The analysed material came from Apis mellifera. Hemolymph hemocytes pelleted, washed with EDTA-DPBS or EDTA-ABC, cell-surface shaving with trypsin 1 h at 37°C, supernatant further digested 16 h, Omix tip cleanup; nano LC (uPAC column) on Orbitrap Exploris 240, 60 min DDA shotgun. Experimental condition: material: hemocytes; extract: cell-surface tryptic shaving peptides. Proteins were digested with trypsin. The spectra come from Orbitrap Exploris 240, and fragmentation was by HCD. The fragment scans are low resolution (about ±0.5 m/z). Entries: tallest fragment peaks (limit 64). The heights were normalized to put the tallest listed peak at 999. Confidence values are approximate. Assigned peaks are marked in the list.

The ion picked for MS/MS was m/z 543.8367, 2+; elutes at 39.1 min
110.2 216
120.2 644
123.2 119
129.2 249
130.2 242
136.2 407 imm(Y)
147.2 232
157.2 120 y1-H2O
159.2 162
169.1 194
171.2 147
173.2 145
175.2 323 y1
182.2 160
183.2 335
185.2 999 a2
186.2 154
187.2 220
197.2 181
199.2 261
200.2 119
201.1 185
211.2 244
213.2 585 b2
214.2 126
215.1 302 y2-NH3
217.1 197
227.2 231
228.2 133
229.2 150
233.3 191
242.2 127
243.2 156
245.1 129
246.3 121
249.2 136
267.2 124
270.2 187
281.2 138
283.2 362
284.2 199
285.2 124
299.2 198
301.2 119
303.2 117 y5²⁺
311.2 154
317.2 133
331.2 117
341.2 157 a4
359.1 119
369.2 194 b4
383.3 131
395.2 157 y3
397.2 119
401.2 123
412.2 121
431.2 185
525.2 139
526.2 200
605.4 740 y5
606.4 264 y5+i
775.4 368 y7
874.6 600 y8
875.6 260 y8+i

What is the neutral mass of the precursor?
Multiplying (m/z − 1.00728) by 2 gives a neutral mass of 1085.659 Da.

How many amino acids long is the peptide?
It contains 10 residues.

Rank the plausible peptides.
LVVGIPLYGR (confidence 99%)

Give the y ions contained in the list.
y1, y3, y5, y7 and y8.

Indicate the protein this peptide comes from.
chitinase (LOC408874, A0A7M7MKK8), residues 4220 to 4229.

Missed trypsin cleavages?
No site was missed.

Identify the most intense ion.
Assignment for m/z 185.2: a2, i.e. the first 2 residues (LV), charge 1+, minus CO.